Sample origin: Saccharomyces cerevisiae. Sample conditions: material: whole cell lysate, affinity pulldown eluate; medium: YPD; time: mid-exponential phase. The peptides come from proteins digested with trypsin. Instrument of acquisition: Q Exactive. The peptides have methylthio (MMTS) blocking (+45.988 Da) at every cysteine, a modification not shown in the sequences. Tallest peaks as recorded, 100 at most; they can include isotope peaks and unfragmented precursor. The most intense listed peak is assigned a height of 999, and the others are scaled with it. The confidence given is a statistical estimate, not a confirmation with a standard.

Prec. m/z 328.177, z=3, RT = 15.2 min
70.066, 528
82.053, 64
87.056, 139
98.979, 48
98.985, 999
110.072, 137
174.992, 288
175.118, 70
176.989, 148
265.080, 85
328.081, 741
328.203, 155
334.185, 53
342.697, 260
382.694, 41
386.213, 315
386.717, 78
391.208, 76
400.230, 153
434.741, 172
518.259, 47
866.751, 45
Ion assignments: 70.066 is P immonium, 87.056 is a1+, 175.118 is y1+, 334.185 is y5-NH3++, 342.697 is y5++, 386.213 is y6++, 386.717 is y6++ 13C, 400.230 is y3+, 434.741 is y7++
Likeliest peptide: NPSQRPQR, very high
Theoretical neutral mass: 981.5104 Da
Bonds covered: 5 of 7
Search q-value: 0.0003
Taxon: Saccharomyces cerevisiae
Observed mass: 981.509 Da